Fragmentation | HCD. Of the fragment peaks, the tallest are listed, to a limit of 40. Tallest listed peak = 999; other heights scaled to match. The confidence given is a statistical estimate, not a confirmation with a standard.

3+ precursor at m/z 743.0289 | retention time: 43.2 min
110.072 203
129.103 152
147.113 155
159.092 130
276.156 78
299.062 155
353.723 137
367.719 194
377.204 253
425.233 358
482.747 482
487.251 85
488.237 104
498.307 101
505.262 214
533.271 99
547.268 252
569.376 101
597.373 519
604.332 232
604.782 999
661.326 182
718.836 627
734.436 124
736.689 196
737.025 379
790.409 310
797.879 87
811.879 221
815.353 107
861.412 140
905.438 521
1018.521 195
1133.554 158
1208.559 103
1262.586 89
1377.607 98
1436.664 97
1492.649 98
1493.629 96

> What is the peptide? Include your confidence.
KKELVHDDEDIDWVQTEK - 0.90

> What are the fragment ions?
mz,ion
147.113,y1
276.156,y2
377.204,y3
505.262,y4
604.332,y5
790.409,y6
905.438,y7
1018.521,y8
1133.554,y9
1262.586,y10
1377.607,y11
1492.649,y12
815.353,y13^2+
129.103,b2^2+
487.251,y4-18
488.237,y4-17
737.025,p-18^3+
110.072,imm. H
159.092,imm. W

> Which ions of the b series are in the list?
b2.

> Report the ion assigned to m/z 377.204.
m/z 377.204 corresponds to y3, i.e. the last 3 residues (TEK), charge 1+.